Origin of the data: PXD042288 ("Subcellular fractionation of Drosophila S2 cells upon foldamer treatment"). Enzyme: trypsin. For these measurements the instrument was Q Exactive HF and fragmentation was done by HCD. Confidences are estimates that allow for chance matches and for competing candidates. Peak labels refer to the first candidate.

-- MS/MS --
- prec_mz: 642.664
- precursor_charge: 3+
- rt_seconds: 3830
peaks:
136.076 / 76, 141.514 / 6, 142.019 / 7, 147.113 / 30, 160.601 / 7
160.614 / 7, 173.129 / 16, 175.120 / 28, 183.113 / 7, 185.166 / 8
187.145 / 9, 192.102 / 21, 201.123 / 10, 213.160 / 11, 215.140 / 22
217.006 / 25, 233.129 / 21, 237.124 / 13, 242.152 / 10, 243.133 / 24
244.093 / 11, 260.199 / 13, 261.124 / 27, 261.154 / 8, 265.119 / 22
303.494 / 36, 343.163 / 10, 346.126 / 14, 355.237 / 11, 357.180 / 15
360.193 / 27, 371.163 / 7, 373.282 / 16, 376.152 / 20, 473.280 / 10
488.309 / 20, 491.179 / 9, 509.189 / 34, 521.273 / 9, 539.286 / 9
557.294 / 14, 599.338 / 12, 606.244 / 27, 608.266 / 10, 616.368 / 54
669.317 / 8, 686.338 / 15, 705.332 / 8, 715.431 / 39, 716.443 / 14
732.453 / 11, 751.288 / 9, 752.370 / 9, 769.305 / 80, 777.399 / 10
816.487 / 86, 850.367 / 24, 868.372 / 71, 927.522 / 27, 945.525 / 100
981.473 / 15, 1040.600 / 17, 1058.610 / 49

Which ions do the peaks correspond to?
y_1 +K = 147.113; y_2 +I = 260.199; y_3 +L = 373.282; y_3^2 = 187.145; y_4 +D = 488.309; y_5 +Q = 616.368; y_6 +V = 715.431; y_7 +T = 816.487; y_8 +E = 945.525; y_9 +L = 1058.610; b_2 +YT = 265.119; b_4 +ED = 509.189; b_5 +P = 606.244; b_6 +Y = 769.305; b_7 +V = 868.372; b_8 +L = 981.473; y_5-17 = 599.338; y_8-18 = 927.522; y_9-18 = 1040.600; b_3-18 = 376.152; b_4-18 = 491.179; b_6-18 = 751.288; b_7-18 = 850.367; a_2 = 237.124; internal-TV-28 = 173.129; internal-TV-18 = 183.113; internal-VL-28 = 185.166; internal-TV = 201.123; internal-VL = 213.160; internal-LE-28 = 215.140; internal-PY-28 = 233.129; internal-LE = 243.133; internal-QD = 244.093; internal-PY = 261.124; internal-VQD = 343.163; internal-TED = 346.126; internal-QDL = 357.180; internal-PYV = 360.193; internal-PYVL = 473.280; immonium Y = 136.076

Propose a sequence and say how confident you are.
YTEDPYVLETVQDLIK
Conf.: 0.99

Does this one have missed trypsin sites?
There are none.

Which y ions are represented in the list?
y1, y2, y3, y4, y5, y6, y7, y8 and y9.

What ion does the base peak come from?
That's y_8 at m/z 945.525, in other words the last 8 residues (ETVQDLIK), charge 1+.

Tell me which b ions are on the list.
b2, b4, b5, b6, b7 and b8.